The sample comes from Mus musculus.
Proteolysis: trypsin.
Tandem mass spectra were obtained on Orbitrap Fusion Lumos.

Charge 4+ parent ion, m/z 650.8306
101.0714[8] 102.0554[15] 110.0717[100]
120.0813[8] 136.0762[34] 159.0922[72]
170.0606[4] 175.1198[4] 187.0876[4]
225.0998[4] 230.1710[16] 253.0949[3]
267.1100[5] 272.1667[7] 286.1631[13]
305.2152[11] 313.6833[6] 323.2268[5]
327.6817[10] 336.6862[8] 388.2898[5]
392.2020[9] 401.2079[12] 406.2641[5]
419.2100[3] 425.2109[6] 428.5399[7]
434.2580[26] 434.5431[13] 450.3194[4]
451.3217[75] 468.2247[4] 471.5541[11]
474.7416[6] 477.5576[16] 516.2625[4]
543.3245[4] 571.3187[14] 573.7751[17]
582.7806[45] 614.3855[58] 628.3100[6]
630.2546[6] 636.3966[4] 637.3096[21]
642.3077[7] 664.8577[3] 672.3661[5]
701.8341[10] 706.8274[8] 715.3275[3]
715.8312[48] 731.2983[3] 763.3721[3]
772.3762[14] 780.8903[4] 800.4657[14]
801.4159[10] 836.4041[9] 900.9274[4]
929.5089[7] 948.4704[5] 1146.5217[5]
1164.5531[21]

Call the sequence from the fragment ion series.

Precursor record: m/z 650.8306 | charge 4+ | neutral mass 2599.293 Da.

y ladder (C-terminus first), start = water + proton (19.018):
y1 451.3217: +432.3039 = K(+304.21)
y2 614.3855: +163.0638 = Y
y3 800.4657: +186.0802 = W
y4 929.5089: +129.0432 = E
Between the last y ion and the whole peptide (MH+): 1670.79 = an open gap

From the N-terminus, the b series, with one proton (1.007) as its origin:
b1 434.2580: +433.2507 = E with the terminal +304.21
b2 571.3187: +137.0607 = H
b3 672.3661: +101.0474 = T
b4 801.4159: +129.0498 = E
b5 948.4704: +147.0545 = F
b7 1164.5531: +216.0827 = a gap consistent with D + T, or E + S

From b 1164.5531, y 929.5089 and the neutral mass: 507.25 = an open gap

So far the sequence reads (tmtpro)-EHTEF[216.0827 Da][507.25 Da]EWYK(tmtpro), with masses in place of the unread parts.

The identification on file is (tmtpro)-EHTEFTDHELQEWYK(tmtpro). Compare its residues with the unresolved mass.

216.0827 = TD (calculated 216.075)
507.25 = HELQ (calculated 507.244)
Calculated mass 2599.284 Da; observed 2599.293 Da.

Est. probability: 0.99
Marked peaks:
110.0717	H immonium
451.3217	y1
159.0922	W immonium
614.3855	y2
715.8312	b9^2
582.7806	b7^2
136.0762	Y immonium
434.2580	b1
1164.5531	b7
573.7751	b7-18^2
477.5576	b9^3
102.0554	E immonium
772.3762	b10^2
800.4657	y3
571.3187	b2
286.1631	b2^2
434.5431	b8^3
401.2079	b4^2
305.2152	tag ion
327.6817	b3-18^2
801.4159	b4
392.2020	b4-18^2
836.4041	b11^2
706.8274	b9-18^2
101.0714	Q immonium
120.0813	F immonium
336.6862	b3^2
642.3077	b8-18^2
929.5089	y4
474.7416	b5^2
267.1100	internal HE
672.3661	b3
406.2641	a1
948.4704	b5
900.9274	b12^2
516.2625	b6-18^2
225.0998	internal DH-28
543.3245	a2
763.3721	b10-18^2
253.0949	internal DH